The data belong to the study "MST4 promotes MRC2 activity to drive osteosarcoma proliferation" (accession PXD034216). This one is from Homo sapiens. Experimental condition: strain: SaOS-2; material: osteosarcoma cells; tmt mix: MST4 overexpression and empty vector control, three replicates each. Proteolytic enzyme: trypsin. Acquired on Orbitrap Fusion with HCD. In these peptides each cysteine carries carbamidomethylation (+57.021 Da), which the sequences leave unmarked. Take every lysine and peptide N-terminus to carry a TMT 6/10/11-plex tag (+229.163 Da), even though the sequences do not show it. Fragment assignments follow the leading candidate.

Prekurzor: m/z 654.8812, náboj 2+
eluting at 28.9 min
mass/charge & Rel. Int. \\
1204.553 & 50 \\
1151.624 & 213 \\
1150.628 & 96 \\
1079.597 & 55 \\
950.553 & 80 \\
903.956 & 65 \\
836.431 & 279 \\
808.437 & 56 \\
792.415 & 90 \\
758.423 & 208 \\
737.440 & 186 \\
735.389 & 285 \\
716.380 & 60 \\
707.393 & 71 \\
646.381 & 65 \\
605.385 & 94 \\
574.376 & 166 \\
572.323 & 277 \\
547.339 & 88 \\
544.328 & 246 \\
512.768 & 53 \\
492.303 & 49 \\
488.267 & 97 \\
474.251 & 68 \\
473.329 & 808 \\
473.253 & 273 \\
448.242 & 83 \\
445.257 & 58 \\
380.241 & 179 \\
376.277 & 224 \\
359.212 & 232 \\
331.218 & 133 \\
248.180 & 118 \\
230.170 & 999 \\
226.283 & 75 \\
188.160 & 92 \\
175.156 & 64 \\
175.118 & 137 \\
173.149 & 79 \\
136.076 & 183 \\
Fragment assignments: 136.076 is Y immonium | 230.170 is cleaved tag | 331.218 is a1 | 359.212 is b1 | 376.277 is y1 | 445.257 is a2 | 473.253 is b2 | 473.329 is y2 | 544.328 is a3 | 572.323 is b3 | 574.376 is y3 | 707.393 is a4 | 735.389 is b4 | 737.440 is y4 | 808.437 is a5 | 836.431 is b5 | 950.553 is y6
Matches:
1) ENVYTPK, 0.99
Formula: C54[13C]8H99N11[15N]2O17
Share of listed intensity explained: 68%
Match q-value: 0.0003
Protein match: Maternal embryonic leucine zipper kinase (MELK, Q14680)
Protein's organism: Homo sapiens
Observed mass: 1307.748 Da